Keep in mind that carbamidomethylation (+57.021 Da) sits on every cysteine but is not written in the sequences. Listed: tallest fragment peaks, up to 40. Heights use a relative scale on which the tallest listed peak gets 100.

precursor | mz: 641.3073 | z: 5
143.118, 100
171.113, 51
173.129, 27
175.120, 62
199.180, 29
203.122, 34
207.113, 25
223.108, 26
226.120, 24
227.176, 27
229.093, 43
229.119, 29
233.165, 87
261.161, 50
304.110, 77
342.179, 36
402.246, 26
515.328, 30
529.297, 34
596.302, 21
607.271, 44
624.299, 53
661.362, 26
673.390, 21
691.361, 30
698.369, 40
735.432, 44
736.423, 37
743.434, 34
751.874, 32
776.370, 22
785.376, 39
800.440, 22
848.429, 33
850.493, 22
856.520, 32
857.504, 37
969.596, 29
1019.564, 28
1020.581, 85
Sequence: AVMVSHYIHDLSSEMFNEFDKRYAQGK
Confidence: weak, 60%
Close rivals: something unlisted [weak, 40%]
Measured neutral mass: 3201.500 Da
Fragment annotation:
850.493  y7
751.874  y12(2+)
171.113  b2 +AV
785.376  b14(2+)
776.370  b14-H2O(2+)
143.118  a2

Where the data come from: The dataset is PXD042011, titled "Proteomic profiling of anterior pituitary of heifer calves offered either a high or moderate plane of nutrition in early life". The specimen is from Bos taurus. Recorded for this sample: material: anterior pituitary; treatment: high plane of nutrition; time: 21 weeks of age. The proteins were cleaved with trypsin. The peptide ions were fragmented by HCD; the mass spectrometer was Q Exactive HF.